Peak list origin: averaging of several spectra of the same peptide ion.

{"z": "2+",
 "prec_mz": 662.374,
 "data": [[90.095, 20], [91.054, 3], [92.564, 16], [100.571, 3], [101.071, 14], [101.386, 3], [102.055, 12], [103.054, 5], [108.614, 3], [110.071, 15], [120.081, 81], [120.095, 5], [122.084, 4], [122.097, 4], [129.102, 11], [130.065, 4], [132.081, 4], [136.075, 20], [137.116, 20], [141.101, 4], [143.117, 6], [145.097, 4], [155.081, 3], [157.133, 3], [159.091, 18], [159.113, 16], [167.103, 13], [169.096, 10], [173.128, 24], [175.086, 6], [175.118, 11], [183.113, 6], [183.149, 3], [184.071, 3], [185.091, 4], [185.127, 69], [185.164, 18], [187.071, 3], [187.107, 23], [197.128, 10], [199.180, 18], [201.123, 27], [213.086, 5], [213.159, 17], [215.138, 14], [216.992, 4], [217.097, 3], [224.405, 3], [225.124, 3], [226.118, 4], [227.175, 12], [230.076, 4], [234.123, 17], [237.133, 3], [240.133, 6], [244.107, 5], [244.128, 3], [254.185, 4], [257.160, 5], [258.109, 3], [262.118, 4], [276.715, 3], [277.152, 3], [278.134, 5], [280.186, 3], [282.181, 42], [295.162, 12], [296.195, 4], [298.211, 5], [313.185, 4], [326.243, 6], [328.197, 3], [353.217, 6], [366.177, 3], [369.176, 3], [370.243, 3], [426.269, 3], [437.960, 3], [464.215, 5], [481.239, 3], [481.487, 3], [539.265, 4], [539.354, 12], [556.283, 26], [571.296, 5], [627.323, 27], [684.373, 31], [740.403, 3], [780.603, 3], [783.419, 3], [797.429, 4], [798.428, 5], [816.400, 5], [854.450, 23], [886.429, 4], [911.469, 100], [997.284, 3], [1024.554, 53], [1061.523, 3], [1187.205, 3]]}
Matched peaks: 101.071 imm. Q; 159.091 imm. W; 159.113 a2; 169.096 b2-H2O; 185.127 y1; 187.107 b2; 282.181 b3-H2O; 313.185 y2; 556.283 y4; 627.323 y5; 740.403 y6; 797.429 y7; 854.450 y8; 911.469 y9; 1024.554 y10
Possible peptides:
* VSILGGGLAGWQR(+10.01) (prob. 0.99)
Modified residues: a heavy SILAC label on R13; Chemical formula: C53[13C]6H96N14[15N]4O16; Monoisotopic mass: 1322.7334 Da; Residues whose order the peaks leave open: V1-S2, G10-W11

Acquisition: Biological source: Escherichia coli. Frag. method: HCD.